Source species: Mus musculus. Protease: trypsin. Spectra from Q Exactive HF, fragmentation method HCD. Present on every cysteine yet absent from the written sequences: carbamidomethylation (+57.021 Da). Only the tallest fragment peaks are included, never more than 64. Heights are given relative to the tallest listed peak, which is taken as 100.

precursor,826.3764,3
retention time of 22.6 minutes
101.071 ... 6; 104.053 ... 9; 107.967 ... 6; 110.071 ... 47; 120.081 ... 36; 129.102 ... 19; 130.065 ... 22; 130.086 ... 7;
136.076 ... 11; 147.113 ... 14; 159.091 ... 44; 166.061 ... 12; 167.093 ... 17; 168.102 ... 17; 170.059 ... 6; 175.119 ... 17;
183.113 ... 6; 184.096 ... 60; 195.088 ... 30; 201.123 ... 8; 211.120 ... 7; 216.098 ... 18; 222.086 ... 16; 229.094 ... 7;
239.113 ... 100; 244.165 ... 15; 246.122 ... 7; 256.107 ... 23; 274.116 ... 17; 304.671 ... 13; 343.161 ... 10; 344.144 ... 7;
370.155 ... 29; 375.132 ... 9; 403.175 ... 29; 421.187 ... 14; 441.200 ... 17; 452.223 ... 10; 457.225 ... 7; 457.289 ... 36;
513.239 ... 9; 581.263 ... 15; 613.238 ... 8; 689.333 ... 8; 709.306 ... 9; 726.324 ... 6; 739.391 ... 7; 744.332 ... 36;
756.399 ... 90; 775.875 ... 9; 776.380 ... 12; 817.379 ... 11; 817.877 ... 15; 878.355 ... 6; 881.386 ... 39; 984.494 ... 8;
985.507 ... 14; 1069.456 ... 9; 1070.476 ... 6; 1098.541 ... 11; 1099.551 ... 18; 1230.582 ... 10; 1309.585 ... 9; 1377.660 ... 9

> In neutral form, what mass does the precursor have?
2476.107 Da, from (m/z − 1.00728) × 3.

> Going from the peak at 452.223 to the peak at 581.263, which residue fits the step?
The two peaks differ by 129.040; this matches glutamate (E), residue mass 129.043.

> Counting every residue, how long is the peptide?
Peptide length = 19 residues.

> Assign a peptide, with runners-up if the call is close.
THMQDLK(succ)DVTNNVHYENYR, 0.99

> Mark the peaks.
101.071: immonium Q | 104.053: immonium M | 110.071: immonium H | 136.076: immonium Y | 175.119: y_1 | 211.120: a_2 | 239.113: b_2 | 370.155: b_3 | 375.132: int. MQD | 441.200: y_6++ | 452.223: y_3 | 457.225: int. DLK(succ) | 581.263: y_4 | 613.238: b_5 | 709.306: b_6-NH3 | 726.324: b_6 | 744.332: y_5 | 881.386: y_6 | 1069.456: b_8 | 1070.476: b_17++ | 1309.585: y_10

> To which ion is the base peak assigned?
The ion at m/z 239.113 is b_2, corresponding to the first 2 residues (TH), charge 1+.

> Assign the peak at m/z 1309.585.
The peak at m/z 1309.585 is y_10: the last 10 residues (TNNVHYENYR), charge 1+.

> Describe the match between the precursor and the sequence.
Using the theoretical m/z of 826.3765, one obtains an error of -0.1 ppm.

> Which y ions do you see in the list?
y1, y3, y4, y5, y6 and y10.